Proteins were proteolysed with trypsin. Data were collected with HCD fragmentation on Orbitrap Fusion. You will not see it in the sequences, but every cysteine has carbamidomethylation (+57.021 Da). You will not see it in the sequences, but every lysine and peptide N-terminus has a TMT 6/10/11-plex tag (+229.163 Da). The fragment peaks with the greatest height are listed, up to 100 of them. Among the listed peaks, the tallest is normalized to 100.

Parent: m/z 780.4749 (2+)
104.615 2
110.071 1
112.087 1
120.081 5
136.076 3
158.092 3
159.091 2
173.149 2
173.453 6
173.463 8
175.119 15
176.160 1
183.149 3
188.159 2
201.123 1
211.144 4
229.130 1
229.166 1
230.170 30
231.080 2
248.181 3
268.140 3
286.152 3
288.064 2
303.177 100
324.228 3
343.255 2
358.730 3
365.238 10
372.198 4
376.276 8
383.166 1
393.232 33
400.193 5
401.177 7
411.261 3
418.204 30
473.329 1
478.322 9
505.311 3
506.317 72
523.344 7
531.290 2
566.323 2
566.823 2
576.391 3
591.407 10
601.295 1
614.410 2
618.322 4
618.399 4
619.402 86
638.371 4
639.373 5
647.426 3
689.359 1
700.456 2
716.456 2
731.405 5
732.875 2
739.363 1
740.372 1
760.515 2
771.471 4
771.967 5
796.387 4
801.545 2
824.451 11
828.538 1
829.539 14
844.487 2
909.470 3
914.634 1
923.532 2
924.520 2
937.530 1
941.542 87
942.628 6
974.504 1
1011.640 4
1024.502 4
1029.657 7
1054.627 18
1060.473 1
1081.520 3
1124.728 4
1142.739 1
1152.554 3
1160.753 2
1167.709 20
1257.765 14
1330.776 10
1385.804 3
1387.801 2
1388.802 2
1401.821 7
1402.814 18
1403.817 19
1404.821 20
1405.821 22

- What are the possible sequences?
  YLIPIISIN(+0.98)GAR 0.99

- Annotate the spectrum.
  175.119: y1
303.177: y3
418.204: y4
531.290: y5
618.322: y6
731.405: y7
844.487: y8
941.542: y9
1054.627: y10
1167.709: y11
393.232: b1
506.317: b2
619.402: b3
716.456: b4
829.539: b5
942.628: b6
1029.657: b7
1142.739: b8
1257.765: b9
158.092: y1-NH3
229.130: y2-NH3
286.152: y3-NH3
400.193: y4-H2O
401.177: y4-NH3
601.295: y6-NH3
923.532: y9-H2O
924.520: y9-NH3
1011.640: b7-H2O
1124.728: b8-H2O
365.238: a1
478.322: a2
591.407: a3
801.545: a5
914.634: a6
771.471: p-H2O++
183.149: internal-IP-CO
201.123: internal-IS
211.144: internal-IP
324.228: internal-LIP
411.261: internal-PIIS
639.373: internal-PIISIN(+0.98)
112.087: immonium R-NH3
136.076: immonium Y
230.170: cleaved tag
771.967: p-H2O++ isotope

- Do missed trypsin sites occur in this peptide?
  Zero missed sites.

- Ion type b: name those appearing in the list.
  b1, b2, b3, b4, b5, b6, b7, b8 and b9.

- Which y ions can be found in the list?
  y1, y3, y4, y5, y6, y7, y8, y9, y10 and y11.